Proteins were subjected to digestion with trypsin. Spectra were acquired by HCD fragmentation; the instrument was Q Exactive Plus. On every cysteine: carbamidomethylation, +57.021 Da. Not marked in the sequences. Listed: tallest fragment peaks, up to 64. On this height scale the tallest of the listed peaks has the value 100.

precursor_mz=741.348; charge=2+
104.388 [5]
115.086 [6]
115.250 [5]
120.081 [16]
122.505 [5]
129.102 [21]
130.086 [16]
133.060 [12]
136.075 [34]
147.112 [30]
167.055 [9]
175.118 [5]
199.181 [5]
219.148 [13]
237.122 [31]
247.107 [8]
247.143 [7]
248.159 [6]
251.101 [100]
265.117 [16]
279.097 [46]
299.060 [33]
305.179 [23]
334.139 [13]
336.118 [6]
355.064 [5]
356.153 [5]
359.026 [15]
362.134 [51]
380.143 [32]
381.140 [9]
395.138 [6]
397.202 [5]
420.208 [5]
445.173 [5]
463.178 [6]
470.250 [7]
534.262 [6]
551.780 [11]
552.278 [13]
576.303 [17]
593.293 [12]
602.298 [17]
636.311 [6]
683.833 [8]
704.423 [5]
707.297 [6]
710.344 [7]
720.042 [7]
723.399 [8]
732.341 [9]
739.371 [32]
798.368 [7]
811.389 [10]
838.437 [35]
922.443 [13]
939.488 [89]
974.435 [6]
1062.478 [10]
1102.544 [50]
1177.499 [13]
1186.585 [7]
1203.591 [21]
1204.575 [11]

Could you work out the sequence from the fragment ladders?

The precursor, m/z 741.348 with charge state 2+, has neutral mass 1480.681 Da.

y series read C-terminus first; origin at water plus a proton (19.018):
y1 147.112: +128.094 = K
y2 248.159: +101.047 = T
y3 305.179: +57.020 = G
y4 420.208: +115.029 = D
y5 576.303: +156.095 = R
y6 739.371: +163.068 = Y
y7 838.437: +99.066 = V
y8 939.488: +101.051 = T
y9 1102.544: +163.056 = Y
y10 1203.591: +101.047 = T
From the last y ion up to MH+: 278.10 = a mass that would fit D + Y, or F + M

b fragments, read from the N-terminus, starting with one proton (1.007):
b2 279.097: +278.090 = a mass that would fit D + Y, or F + M, or M + M(+15.99)
b3 380.143: +101.046 = T
b 1062.478: +682.335 = residues left unassigned
b 1177.499: +115.021 = D
From the last b ion to the whole peptide (MH+ - H2O): 286.18 = residues left unassigned

So far the sequence reads [278.090]TYTVYRDGTK, with masses in place of the unread parts.

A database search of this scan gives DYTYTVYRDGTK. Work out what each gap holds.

DY weighs 278.090, for the gap of 278.090.
Peptide mass: 1480.683 Da (calculated).

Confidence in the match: 0.99
Interpreted peaks: 129.102 y1-H2O, 130.086 y1-NH3, 136.075 Y immonium, 147.112 y1, 237.122 internal-YT-CO, 247.107 internal-YT-H2O, 248.159 y2, 251.101 a2, 265.117 internal-YT, 279.097 b2, 305.179 y3, 362.134 b3-H2O, 380.143 b3, 420.208 y4, 470.250 y8++, 534.262 internal-VYRD, 551.780 y9++, 552.278 y9++ iso1, 576.303 y5, 593.293 y10-H2O++, 602.298 y10++, 683.833 y11++, 732.341 precursor-H2O++, 739.371 y6, 838.437 y7, 922.443 y8-NH3, 939.488 y8, 1062.478 b8, 1102.544 y9, 1177.499 b9, 1186.585 y10-NH3, 1203.591 y10